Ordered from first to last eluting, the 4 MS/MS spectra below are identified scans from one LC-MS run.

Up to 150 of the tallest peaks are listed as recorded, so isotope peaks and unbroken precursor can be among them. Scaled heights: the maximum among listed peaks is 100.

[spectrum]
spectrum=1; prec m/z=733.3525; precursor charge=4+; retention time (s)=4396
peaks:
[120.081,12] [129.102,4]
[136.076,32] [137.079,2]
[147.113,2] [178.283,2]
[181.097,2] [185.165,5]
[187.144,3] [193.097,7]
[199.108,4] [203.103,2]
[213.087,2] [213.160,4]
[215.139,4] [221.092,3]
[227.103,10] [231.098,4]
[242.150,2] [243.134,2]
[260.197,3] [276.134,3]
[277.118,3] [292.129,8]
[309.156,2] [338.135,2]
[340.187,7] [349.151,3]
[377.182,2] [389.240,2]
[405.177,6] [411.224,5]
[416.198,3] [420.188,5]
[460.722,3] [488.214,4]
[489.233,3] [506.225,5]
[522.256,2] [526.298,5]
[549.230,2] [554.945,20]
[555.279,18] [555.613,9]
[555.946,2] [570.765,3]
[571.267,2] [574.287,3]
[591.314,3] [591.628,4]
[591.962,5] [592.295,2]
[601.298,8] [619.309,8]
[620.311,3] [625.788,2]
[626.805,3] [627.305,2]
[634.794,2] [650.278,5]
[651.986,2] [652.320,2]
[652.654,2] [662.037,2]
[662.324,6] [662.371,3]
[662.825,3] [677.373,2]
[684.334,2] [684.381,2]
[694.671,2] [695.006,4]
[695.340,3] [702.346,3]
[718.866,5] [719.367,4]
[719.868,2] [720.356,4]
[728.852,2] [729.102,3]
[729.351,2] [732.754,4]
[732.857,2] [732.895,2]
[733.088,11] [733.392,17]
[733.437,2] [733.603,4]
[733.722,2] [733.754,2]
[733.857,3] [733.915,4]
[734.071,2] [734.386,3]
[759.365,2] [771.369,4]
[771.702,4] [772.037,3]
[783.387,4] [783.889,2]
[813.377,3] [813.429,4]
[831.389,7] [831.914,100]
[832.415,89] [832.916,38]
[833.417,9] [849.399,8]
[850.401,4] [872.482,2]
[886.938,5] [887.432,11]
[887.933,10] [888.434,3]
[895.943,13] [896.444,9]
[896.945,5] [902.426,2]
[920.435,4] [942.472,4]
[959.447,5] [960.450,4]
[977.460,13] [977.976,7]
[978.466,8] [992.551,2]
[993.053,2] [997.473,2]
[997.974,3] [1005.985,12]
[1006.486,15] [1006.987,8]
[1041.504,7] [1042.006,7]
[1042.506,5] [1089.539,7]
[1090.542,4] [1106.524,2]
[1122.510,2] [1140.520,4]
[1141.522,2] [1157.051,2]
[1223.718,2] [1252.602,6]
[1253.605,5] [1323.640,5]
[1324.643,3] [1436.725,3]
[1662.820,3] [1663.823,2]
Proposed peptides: {"AGFETLTEAGYQPELAYFEC[+71.0371]LHELK": "90%"}
Peak assignments:
| m/z | ion |
|---|---|
| 120.081 | F immonium |
| 129.102 | y1-H2O |
| 136.076 | Y immonium |
| 137.079 | Y immonium M+1 |
| 147.113 | y1 |
| 187.144 | int(TL-CO) |
| 193.097 | int(GY-CO) |
| 199.108 | int(PE-CO) |
| 203.103 | int(ET-CO) |
| 213.087 | int(ET-H2O) |
| 215.139 | int(TL) |
| 221.092 | int(GY) |
| 227.103 | int(PE) |
| 231.098 | int(ET) |
| 243.134 | int(EL) |
| 260.197 | y2 |
| 276.134 | b3 |
| 277.118 | int(FE) |
| 292.129 | int(YQ) |
| 340.187 | int(PEL) |
| 349.151 | int(GYQ) |
| 377.182 | a4 |
| 389.240 | y3 |
| 405.177 | b4 |
| 411.224 | int(PELA) |
| 420.188 | int(AGYQ) |
| 488.214 | b5-H2O |
| 506.225 | b5 |
| 526.298 | y4 |
| 554.945 | y13+++ |
| 555.279 | y13+++ M+1 |
| 555.613 | y13+++ M+2 |
| 555.946 | y13+++ M+3 |
| 574.287 | int(PELAY) |
| 591.314 | a6 |
| 601.298 | b6-H2O |
| 619.309 | b6 |
| 620.311 | b6 M+1 |
| 626.805 | y9++ |
| 627.305 | y9++ M+1 |
| 651.986 | y15+++ |
| 652.320 | y15+++ M+1 |
| 652.654 | y15+++ M+2 |
| 662.324 | y10++ |
| 662.825 | y10++ M+1 |
| 694.671 | y17+++ |
| 695.006 | y17+++ M+1 |
| 695.340 | y17+++ M+2 |
| 702.346 | b7-H2O |
| 718.866 | y11++ |
| 719.367 | y11++ M+1 |
| 719.868 | y11++ M+2 |
| 720.356 | b7 |
| 728.852 | precursor-H2O++++ |
| 729.102 | precursor-NH3++++ |
| 729.351 | precursor-NH3++++ M+1 |
| 771.369 | y19+++ |
| 771.702 | y19+++ M+1 |
| 772.037 | y19+++ M+2 |
| 783.387 | y12++ |
| 783.889 | y12++ M+1 |
| 813.429 | y6 |
| 831.389 | b8-H2O |
| 831.914 | y13++ |
| 832.415 | y13++ M+1 |
| 832.916 | y13++ M+2 |
| 833.417 | y13++ M+3 |
| 849.399 | b8 |
| 850.401 | b8 M+1 |
| 886.938 | y14-H2O++ |
| 887.432 | y14-NH3++ |
| 887.933 | y14-NH3++ M+1 |
| 888.434 | y14-NH3++ M+2 |
| 895.943 | y14++ |
| 896.444 | y14++ M+1 |
| 896.945 | y14++ M+2 |
| 902.426 | b9-H2O |
| 920.435 | b9 |
| 942.472 | y7 |
| 959.447 | b10-H2O |
| 960.450 | b10-H2O M+1 |
| 977.460 | b10 |
| 978.466 | b10 M+1 |
| 997.473 | y16-NH3++ |
| 997.974 | y16-NH3++ M+1 |
| 1005.985 | y16++ |
| 1006.486 | y16++ M+1 |
| 1006.987 | y16++ M+2 |
| 1041.504 | y17++ |
| 1042.006 | y17++ M+1 |
| 1042.506 | y17++ M+2 |
| 1089.539 | y8 |
| 1090.542 | y8 M+1 |
| 1122.510 | b11-H2O |
| 1140.520 | b11 |
| 1141.522 | b11 M+1 |
| 1252.602 | y9 |
| 1253.605 | y9 M+1 |
| 1323.640 | y10 |
| 1324.643 | y10 M+1 |
| 1436.725 | y11 |
| 1662.820 | y13 |
| 1663.823 | y13 M+1 |

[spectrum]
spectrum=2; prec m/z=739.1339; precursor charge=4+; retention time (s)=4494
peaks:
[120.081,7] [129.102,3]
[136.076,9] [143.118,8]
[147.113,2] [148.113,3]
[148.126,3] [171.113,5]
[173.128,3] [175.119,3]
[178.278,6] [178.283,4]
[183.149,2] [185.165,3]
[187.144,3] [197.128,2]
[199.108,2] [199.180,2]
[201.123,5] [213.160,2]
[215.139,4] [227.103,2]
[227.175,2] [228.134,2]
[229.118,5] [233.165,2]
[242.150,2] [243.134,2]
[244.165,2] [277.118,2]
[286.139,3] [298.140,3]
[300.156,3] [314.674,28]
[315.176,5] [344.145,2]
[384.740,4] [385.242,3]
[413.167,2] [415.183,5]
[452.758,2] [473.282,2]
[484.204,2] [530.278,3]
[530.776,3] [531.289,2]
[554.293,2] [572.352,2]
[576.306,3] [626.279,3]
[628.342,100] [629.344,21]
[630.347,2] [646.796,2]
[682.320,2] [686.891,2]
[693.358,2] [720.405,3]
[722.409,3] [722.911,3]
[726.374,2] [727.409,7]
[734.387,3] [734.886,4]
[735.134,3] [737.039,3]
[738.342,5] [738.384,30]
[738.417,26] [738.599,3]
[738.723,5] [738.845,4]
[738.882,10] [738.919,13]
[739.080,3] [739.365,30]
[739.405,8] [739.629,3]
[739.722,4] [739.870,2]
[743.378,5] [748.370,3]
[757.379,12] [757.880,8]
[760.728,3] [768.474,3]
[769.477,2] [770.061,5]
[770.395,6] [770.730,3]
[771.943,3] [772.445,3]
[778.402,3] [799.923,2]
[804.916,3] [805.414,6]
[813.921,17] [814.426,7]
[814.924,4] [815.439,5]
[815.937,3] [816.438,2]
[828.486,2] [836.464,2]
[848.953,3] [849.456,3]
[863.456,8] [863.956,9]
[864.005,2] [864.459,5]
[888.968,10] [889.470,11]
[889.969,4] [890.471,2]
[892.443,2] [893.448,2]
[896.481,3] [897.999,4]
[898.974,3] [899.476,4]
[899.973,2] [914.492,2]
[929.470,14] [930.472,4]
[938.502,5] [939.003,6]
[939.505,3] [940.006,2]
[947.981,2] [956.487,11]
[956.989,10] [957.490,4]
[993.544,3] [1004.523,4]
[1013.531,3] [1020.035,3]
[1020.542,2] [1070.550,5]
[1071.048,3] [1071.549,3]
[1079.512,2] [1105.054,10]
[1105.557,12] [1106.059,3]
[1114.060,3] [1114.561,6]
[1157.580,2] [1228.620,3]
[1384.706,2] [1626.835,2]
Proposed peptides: {"AVEGNTALANKSVEELVADLDSVPENIR": "99%"}
Peak assignments:
| m/z | ion |
|---|---|
| 143.118 | a2 |
| 171.113 | b2 |
| 175.119 | y1 |
| 185.165 | int(LV-CO) |
| 197.128 | int(VP) |
| 199.108 | int(PE-CO) |
| 201.123 | int(VE-CO) |
| 213.160 | int(LV) |
| 215.139 | int(EL-CO) |
| 227.103 | int(PE) |
| 228.134 | int(NI) |
| 229.118 | int(VE) |
| 243.134 | int(EL) |
| 286.139 | int(VEG) |
| 300.156 | b3 |
| 314.674 | y5++ |
| 315.176 | y5++ M+1 |
| 344.145 | int(DLD) |
| 415.183 | int(ADLD) |
| 531.289 | y4 |
| 626.279 | b7-NH3 |
| 628.342 | y5 |
| 629.344 | y5 M+1 |
| 630.347 | y5 M+2 |
| 727.409 | y6 |
| 748.370 | b15-H2O++ |
| 757.379 | b15++ |
| 757.880 | b15++ M+1 |
| 804.916 | b16-H2O++ |
| 805.414 | b16-NH3++ |
| 813.921 | b16++ |
| 814.426 | b16++ M+1 |
| 814.924 | b16++ M+2 |
| 863.456 | b17++ |
| 863.956 | b17++ M+1 |
| 864.459 | b17++ M+2 |
| 898.974 | b18++ |
| 899.476 | b18++ M+1 |
| 899.973 | b18++ M+2 |
| 929.470 | y8 |
| 930.472 | y8 M+1 |
| 947.981 | b19-NH3++ |
| 956.487 | b19++ |
| 956.989 | b19++ M+1 |
| 957.490 | b19++ M+2 |
| 1004.523 | b20-NH3++ |
| 1070.550 | b21++ |
| 1071.048 | b21++ M+1 |
| 1071.549 | b21++ M+2 |
| 1105.054 | b22-H2O++ |
| 1105.557 | b22-H2O++ M+1 |
| 1106.059 | b22-H2O++ M+2 |
| 1114.060 | b22++ |
| 1114.561 | b22++ M+1 |
| 1157.580 | y10 |
| 1228.620 | y11 |
| 1384.706 | b14 |
| 1626.835 | b16 |

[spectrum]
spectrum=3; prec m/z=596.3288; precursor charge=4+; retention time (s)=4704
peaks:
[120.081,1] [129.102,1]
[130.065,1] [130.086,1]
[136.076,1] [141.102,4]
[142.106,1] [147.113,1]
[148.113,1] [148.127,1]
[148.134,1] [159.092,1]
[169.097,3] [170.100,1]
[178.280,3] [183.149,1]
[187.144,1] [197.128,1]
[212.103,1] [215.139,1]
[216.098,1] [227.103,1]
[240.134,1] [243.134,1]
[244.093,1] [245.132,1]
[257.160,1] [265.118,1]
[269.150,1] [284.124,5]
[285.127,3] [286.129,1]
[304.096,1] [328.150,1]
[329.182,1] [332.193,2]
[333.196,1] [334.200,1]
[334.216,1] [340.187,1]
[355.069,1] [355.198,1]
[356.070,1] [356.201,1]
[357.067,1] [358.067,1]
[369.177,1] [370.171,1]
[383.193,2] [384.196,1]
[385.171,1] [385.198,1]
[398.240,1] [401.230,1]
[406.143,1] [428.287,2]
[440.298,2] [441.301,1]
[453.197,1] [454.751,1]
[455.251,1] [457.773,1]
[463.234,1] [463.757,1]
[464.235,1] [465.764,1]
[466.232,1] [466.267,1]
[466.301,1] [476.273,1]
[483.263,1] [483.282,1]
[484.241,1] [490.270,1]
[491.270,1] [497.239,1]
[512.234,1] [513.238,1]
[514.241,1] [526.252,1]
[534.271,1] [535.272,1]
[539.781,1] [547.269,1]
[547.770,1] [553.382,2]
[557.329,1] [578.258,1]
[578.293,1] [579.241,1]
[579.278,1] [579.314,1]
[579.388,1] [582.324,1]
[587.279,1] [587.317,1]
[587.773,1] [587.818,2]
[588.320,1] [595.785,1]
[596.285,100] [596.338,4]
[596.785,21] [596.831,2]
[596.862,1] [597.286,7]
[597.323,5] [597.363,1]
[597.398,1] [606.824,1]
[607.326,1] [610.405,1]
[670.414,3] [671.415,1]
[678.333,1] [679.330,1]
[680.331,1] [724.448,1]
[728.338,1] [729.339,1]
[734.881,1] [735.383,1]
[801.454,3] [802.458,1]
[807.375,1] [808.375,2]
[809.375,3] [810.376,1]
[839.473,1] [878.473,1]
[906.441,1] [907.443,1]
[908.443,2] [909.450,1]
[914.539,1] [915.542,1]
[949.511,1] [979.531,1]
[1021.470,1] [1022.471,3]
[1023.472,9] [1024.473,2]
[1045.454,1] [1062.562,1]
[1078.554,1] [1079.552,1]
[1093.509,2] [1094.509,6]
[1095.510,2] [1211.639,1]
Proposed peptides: {"RVAILGGGDSAVDWALMLEPIAK": "99%"}
Peak assignments:
| m/z | ion |
|---|---|
| 120.081 | b2-NH3++ |
| 129.102 | y1-H2O |
| 130.086 | y1-NH3 |
| 147.113 | y1 |
| 159.092 | W immonium |
| 334.216 | b7++ |
| 340.187 | int(LEP) |
| 401.230 | y7++ |
| 428.287 | y4 |
| 440.298 | b4 |
| 441.301 | b4 M+1 |
| 454.751 | b10-H2O++ |
| 455.251 | b10-H2O++ M+1 |
| 457.773 | y8++ |
| 463.757 | b10++ |
| 490.270 | b11-H2O++ |
| 553.382 | b5 |
| 557.329 | y5 |
| 610.405 | b6 |
| 670.414 | y6 |
| 671.415 | y6 M+1 |
| 724.448 | b8 |
| 734.881 | b15++ |
| 735.383 | b15++ M+1 |
| 801.454 | y7 |
| 802.458 | y7 M+1 |
| 839.473 | b9 |
| 914.539 | y8 |
| 915.542 | y8 M+1 |
| 979.531 | b11-H2O |
| 1211.639 | b13 |

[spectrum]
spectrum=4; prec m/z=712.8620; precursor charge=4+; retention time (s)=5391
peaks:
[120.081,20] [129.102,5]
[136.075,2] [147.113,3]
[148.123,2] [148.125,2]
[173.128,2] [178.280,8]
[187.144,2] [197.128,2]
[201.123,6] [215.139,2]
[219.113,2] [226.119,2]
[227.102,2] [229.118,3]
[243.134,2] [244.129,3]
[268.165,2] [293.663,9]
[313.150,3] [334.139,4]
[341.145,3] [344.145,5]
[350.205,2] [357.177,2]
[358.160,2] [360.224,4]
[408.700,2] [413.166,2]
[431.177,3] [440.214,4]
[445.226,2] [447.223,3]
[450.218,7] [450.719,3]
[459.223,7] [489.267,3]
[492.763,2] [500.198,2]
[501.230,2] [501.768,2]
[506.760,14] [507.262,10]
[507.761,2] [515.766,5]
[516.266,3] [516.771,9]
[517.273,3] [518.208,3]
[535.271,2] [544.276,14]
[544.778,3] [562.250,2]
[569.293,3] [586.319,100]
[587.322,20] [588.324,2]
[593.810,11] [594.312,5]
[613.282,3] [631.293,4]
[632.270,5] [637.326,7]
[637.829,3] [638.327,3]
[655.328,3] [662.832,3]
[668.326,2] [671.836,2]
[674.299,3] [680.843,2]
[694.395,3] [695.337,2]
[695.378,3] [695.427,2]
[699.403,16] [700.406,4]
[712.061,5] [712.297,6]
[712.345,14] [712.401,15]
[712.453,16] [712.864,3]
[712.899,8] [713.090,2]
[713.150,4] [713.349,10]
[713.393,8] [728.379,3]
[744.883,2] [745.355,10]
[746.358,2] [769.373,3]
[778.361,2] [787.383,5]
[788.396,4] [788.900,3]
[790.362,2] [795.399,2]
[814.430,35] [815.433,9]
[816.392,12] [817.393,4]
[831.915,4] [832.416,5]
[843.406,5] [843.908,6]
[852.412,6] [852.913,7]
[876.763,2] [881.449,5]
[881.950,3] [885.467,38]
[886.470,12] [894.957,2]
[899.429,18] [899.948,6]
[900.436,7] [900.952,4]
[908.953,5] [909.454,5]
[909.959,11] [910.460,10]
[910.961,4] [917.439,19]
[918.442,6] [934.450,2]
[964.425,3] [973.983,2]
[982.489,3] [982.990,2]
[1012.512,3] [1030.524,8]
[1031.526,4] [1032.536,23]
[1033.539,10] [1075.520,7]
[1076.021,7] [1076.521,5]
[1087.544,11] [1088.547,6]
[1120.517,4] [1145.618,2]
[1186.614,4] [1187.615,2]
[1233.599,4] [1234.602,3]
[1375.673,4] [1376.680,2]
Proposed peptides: {"DKQEMLATIGVSSIDDLFADIPENVK": "99%"}
Peak assignments:
| m/z | ion |
|---|---|
| 120.081 | F immonium |
| 129.102 | y1-H2O |
| 147.113 | y1 |
| 173.128 | int(SI-CO) |
| 187.144 | int(TI-CO) |
| 197.128 | int(TI-H2O) |
| 201.123 | int(SI) |
| 215.139 | int(TI) |
| 219.113 | int(FA) |
| 226.119 | b2-H2O |
| 227.102 | b2-NH3 |
| 229.118 | int(ID) |
| 244.129 | b2 |
| 293.663 | y5++ |
| 334.139 | int(FAD) |
| 341.145 | int(PEN) |
| 344.145 | int(IDD) |
| 350.205 | y6++ |
| 360.224 | y3 |
| 408.700 | b7++ |
| 431.177 | int(SIDD) |
| 440.214 | int(PENV) |
| 447.223 | int(DLFA) |
| 450.218 | b8-H2O++ |
| 450.719 | b8-H2O++ M+1 |
| 459.223 | b8++ |
| 489.267 | y4 |
| 501.230 | b4 |
| 506.760 | b9-H2O++ |
| 507.262 | b9-H2O++ M+1 |
| 507.761 | b9-H2O++ M+2 |
| 515.766 | b9++ |
| 516.266 | b9++ M+1 |
| 516.771 | y9++ |
| 517.273 | y9++ M+1 |
| 535.271 | b10-H2O++ |
| 544.276 | b10++ |
| 544.778 | b10++ M+1 |
| 569.293 | y5-NH3 |
| 586.319 | y5 |
| 587.322 | y5 M+1 |
| 588.324 | y5 M+2 |
| 593.810 | b11++ |
| 594.312 | b11++ M+1 |
| 632.270 | b5 |
| 637.326 | b12++ |
| 637.829 | b12++ M+1 |
| 638.327 | b12++ M+2 |
| 671.836 | b13-H2O++ |
| 680.843 | b13++ |
| 699.403 | y6 |
| 700.406 | y6 M+1 |
| 712.864 | precursor++++ |
| 728.379 | b14-H2O++ |
| 744.883 | y13++ |
| 745.355 | b6 |
| 746.358 | b6 M+1 |
| 788.396 | y14++ |
| 788.900 | y14++ M+1 |
| 814.430 | y7 |
| 815.433 | y7 M+1 |
| 816.392 | b7 |
| 817.393 | b7 M+1 |
| 831.915 | y15++ |
| 832.416 | y15++ M+1 |
| 843.406 | b16-H2O++ |
| 843.908 | b16-H2O++ M+1 |
| 852.412 | b16++ |
| 852.913 | b16++ M+1 |
| 881.449 | y16++ |
| 881.950 | y16++ M+1 |
| 885.467 | y8 |
| 886.470 | y8 M+1 |
| 899.429 | b8-H2O |
| 899.948 | b17-H2O++ |
| 900.436 | b8-H2O M+1 |
| 908.953 | b17++ |
| 909.454 | b17++ M+1 |
| 909.959 | y17++ |
| 910.460 | y17++ M+1 |
| 910.961 | y17++ M+2 |
| 917.439 | b8 |
| 918.442 | b8 M+1 |
| 982.489 | b18++ |
| 982.990 | b18++ M+1 |
| 1012.512 | b9-H2O |
| 1030.524 | b9 |
| 1031.526 | b9 M+1 |
| 1032.536 | y9 |
| 1033.539 | y9 M+1 |
| 1075.520 | b20++ |
| 1076.021 | b20++ M+1 |
| 1076.521 | b20++ M+2 |
| 1087.544 | b10 |
| 1088.547 | b10 M+1 |
| 1145.618 | y10 |
| 1186.614 | b11 |
| 1187.615 | b11 M+1 |
| 1375.673 | y12 |
| 1376.680 | y12 M+1 |

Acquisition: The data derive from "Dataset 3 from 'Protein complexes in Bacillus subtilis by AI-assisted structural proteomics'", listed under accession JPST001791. Sample source (organism): Bacillus subtilis subsp. subtilis str. 168. Sample conditions: strain: 168; material: cells, soluble proteome; treatment: in-cell crosslinking with DSSO; extract: crosslinked peptides enriched by cation exchange and size exclusion chromatography. Proteins were digested with trypsin. The measurements were made on Orbitrap Fusion Lumos.